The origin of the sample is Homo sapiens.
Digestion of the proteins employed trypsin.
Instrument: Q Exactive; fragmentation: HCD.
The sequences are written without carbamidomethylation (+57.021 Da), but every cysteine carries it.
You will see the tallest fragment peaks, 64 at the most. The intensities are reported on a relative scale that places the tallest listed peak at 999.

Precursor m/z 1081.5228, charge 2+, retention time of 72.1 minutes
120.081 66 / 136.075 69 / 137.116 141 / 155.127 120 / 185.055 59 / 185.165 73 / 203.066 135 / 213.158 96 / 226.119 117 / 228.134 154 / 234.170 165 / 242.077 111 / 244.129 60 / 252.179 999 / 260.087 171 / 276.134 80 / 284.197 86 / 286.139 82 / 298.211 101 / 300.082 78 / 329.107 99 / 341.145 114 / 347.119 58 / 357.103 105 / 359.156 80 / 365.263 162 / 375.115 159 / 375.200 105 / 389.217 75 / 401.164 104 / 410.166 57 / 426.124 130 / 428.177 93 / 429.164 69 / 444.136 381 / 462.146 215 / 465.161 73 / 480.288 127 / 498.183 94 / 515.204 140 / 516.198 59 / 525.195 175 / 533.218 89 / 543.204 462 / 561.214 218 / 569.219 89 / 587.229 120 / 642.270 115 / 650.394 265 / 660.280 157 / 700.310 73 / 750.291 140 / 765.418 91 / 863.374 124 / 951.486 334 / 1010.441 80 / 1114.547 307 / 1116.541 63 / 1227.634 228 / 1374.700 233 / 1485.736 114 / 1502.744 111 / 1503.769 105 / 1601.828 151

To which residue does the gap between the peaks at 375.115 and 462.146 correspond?
Here the gap is 87.031, a match for serine (S) with its residue mass of 87.032.

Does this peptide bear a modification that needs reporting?
Yes, the peptide carries a heavy SILAC label on K20.

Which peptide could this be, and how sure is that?
DSDGSVVQFLYGEDGLDIPK[Label:13C(6)15N(2)] [0.99]

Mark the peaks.
120.08 [imm(F)] | 136.08 [imm(Y)] | 137.12 [y_1-H2O] | 155.13 [y_1] | 185.06 [b_2-H2O] | 203.07 [b_2] | 226.12 [internal GSV-H2O] | 228.13 [internal VQ] | 234.17 [y_2-H2O] | 242.08 [internal SDG-H2O] | 244.13 [internal GSV] | 252.18 [y_2] | 260.09 [internal SDG] | 276.13 [internal QF] | 286.14 [internal DGL] | 300.08 [b_3-H2O] | 347.12 [a_4] | 357.10 [b_4-H2O] | 359.16 [internal DGSV] | 365.26 [y_3] | 375.12 [b_4] | 375.20 [internal VQF] | 389.22 [internal QFL] | 401.16 [internal DGLD] | 444.14 [b_5-H2O] | 462.15 [b_5] | 465.16 [internal YGED] | 480.29 [y_4] | 533.22 [a_6] | 543.20 [b_6-H2O] | 561.21 [b_6] | 642.27 [b_7-H2O] | 650.39 [y_6] | 660.28 [b_7] | 765.42 [y_7] | 951.49 [y_9] | 1114.55 [y_10] | 1227.63 [y_11] | 1374.70 [y_12] | 1485.74 [y_13-NH3] | 1601.83 [y_14]